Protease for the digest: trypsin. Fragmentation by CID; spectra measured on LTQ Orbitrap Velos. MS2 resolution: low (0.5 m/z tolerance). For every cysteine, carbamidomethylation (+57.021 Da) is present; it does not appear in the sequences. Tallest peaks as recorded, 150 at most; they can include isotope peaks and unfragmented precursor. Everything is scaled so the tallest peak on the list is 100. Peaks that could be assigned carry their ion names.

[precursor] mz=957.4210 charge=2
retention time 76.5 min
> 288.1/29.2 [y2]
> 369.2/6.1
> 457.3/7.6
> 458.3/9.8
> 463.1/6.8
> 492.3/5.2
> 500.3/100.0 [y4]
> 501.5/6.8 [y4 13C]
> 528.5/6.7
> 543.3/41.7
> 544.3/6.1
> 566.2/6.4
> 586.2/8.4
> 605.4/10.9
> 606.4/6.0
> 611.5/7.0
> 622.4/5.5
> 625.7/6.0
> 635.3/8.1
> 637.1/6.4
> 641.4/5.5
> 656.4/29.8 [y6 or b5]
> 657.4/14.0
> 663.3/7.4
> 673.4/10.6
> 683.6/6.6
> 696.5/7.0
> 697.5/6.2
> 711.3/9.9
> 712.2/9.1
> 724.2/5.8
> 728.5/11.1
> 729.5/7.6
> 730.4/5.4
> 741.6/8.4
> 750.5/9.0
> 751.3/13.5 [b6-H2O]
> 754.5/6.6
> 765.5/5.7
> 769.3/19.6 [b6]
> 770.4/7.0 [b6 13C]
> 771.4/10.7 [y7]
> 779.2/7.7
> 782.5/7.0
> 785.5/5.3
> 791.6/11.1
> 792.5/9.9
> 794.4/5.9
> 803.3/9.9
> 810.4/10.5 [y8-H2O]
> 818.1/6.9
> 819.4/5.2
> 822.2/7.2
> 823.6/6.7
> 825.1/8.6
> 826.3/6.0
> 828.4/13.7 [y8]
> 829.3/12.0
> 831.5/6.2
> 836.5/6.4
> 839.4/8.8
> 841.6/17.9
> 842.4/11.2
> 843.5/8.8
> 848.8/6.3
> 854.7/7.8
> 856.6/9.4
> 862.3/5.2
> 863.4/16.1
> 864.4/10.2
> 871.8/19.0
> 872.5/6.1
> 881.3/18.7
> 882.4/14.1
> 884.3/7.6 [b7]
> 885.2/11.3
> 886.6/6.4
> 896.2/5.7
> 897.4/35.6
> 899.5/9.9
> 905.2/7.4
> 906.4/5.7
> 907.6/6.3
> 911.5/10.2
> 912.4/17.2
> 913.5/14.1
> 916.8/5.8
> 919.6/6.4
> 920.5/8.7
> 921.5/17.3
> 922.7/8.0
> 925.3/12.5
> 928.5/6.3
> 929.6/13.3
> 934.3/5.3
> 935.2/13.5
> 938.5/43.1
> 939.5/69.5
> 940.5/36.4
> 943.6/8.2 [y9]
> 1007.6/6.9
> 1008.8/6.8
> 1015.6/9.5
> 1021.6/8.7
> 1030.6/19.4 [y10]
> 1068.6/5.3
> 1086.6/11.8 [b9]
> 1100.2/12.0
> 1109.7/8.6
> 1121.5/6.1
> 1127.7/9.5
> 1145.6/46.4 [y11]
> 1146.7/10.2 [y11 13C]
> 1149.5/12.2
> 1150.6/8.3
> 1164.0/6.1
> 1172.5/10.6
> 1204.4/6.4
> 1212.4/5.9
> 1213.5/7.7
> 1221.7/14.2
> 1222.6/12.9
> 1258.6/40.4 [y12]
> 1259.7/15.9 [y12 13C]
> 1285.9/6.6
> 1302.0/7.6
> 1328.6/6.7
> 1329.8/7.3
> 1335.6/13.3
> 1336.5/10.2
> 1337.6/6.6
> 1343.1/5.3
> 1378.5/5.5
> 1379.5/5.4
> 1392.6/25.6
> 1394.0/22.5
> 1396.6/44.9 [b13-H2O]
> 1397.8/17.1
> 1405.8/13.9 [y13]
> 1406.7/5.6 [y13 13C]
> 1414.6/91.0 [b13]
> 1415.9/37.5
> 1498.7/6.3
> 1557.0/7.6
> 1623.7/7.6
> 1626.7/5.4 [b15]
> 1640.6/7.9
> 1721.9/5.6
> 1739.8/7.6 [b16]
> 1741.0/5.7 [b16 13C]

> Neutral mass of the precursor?
1912.827 Da, the result of (m/z minus 1.00728) times 2.

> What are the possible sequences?
YDETFIDSDGDGVPDIR
ID confidence: 99%

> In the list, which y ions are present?
y2, y4, y7, y8, y9, y10, y11, y12 and y13.

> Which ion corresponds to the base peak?
m/z: 500.3 | Ion: y4 | Description: the last 4 residues (PDIR), charge 1+

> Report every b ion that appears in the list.
b6, b7, b9, b13, b15 and b16.

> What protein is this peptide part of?
OmpA domain protein (MXAN_2090, Q1DAK4), residues 325 to 341.